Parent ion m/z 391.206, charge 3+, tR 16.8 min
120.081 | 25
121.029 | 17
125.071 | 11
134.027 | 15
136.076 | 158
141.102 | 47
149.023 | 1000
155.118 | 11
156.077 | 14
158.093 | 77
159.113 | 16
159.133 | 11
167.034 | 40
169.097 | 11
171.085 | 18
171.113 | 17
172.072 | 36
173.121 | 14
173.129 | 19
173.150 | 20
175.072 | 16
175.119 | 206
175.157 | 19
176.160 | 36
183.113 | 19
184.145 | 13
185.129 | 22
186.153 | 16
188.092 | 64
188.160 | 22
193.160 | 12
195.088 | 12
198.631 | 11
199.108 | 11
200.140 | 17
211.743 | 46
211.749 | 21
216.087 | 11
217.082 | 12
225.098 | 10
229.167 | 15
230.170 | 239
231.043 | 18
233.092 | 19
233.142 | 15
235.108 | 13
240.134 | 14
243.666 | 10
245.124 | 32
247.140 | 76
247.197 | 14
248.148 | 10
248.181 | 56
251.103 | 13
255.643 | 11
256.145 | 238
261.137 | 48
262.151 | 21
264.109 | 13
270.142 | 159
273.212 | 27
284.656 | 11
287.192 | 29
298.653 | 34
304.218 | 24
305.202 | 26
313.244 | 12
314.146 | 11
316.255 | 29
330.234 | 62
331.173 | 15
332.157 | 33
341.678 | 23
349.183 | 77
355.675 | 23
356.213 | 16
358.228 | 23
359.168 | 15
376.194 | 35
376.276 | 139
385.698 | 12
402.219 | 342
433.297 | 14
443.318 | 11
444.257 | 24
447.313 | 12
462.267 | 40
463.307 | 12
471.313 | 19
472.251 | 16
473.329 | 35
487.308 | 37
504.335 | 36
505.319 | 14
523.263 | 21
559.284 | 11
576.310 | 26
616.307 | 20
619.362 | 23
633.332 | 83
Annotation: y1 +R = 175.119, y2 +S = 262.151, y3 +S = 349.183, y4 +I = 462.267, y5 +N = 576.310, y6 +G = 633.332, y7(2+) +H = 385.698, b1 +(tmt)-G = 287.192, b2 +N(deam) = 402.219, b3(2+) +H = 270.142, b4(2+) +G = 298.653, b5(2+) +N = 355.675, y1-17 = 158.093, y2-17 = 245.124, y3-18 = 331.173, y3-17 = 332.157, y4-18 = 444.257, y5-17 = 559.284, y6-17 = 616.307, b3-18(2+) = 261.137, cleaved tag = 230.170
Best match: (tmt)-GN(deam)HGNISSR
Probability: 0.99
Close rivals: none
Mods: a TMT 6/10/11-plex tag on the N-terminus and deamidation on N2; Molecular formula: C44[13C]4H79N16[15N]O17; Calculated mass: 1170.5944 Da; Intensity explained: 33%; Organism: Mus musculus; Order not shown by the fragments: none

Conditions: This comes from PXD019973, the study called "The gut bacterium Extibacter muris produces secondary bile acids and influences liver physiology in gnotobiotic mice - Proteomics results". Source species: Mus musculus. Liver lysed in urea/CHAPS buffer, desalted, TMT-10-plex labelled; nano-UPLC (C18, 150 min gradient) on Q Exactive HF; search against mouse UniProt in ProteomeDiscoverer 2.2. Digestion of the proteins employed trypsin. Tandem mass spectra were obtained on Q Exactive HF.